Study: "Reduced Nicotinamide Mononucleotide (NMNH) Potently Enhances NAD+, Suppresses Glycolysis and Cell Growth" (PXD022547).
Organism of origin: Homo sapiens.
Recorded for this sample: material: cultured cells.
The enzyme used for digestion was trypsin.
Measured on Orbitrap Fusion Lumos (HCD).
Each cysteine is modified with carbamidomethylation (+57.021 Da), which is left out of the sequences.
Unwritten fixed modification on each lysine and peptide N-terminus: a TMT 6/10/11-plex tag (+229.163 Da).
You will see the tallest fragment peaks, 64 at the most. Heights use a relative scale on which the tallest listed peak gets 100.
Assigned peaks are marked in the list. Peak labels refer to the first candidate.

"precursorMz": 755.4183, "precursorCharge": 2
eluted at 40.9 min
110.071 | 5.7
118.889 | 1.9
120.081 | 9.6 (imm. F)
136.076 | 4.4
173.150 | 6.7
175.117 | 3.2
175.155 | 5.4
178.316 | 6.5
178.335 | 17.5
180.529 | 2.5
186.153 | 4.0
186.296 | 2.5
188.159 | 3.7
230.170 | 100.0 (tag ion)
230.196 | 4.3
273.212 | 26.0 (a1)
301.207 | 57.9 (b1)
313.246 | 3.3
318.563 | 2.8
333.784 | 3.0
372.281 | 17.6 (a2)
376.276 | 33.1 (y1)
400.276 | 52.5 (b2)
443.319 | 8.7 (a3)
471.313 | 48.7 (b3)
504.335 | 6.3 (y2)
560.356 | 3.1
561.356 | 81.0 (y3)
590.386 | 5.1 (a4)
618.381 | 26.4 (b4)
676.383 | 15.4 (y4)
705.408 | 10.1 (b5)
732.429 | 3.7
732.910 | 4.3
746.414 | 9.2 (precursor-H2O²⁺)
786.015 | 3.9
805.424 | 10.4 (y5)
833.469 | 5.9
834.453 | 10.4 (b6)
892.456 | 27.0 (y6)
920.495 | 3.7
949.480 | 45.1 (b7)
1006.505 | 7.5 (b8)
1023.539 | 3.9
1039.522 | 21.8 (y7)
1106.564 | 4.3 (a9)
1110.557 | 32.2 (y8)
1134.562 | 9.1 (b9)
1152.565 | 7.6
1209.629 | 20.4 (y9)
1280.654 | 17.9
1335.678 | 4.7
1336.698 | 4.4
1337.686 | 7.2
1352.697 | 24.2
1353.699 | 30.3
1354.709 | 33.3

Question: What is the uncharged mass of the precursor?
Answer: The calculation (m/z − 1.00728) × 2 returns 1508.822 Da.

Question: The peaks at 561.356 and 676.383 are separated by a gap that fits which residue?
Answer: The observed gap, 115.027, agrees with the residue mass of aspartate (D), 115.027.

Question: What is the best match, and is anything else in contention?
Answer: AVAFSEDGQK
Estimated probability: 99%

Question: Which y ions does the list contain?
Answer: y1, y2, y3, y4, y5, y6, y7, y8 and y9.

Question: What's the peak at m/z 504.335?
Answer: Peak at m/z 504.335, assigned y2: the last 2 residues (QK), charge 1+.

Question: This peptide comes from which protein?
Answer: WD repeat-containing protein 55 (WDR55, Q9H6Y2), residues 89 to 98.